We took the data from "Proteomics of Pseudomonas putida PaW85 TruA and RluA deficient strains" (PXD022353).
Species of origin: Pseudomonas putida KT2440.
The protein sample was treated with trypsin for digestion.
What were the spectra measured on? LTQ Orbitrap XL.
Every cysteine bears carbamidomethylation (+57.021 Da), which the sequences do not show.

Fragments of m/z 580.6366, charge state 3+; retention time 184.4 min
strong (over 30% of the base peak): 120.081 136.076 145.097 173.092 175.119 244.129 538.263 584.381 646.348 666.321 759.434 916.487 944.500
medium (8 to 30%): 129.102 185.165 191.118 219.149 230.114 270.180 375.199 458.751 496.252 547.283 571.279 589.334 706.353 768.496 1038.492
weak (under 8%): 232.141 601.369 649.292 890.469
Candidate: FVTQLIGESVQYAER
Confidence: confident, 99%
Other contenders: n/a
Monoisotopic mass: 1738.8890 Da | Error: -0.6 ppm | Matched intensity: 48% | Protein: Ribosomal RNA large subunit methyltransferase F (rlmF, Q88P77) | Position in protein: 238-252 | Taxon: Pseudomonas putida
Annotation:
| m/z | ion |
|---|---|
| 175.119 | y1+ |
| 375.199 | y3+ |
| 538.263 | y4+ |
| 666.321 | y5+ |
| 1038.492 | y9+ |
| 589.334 | b5+ |
| 759.434 | b7+ |
| 649.292 | y5-NH3+ |
| 219.149 | a2+ |
| 230.114 | internal TQ |
| 120.081 | imm F |
| 136.076 | imm Y |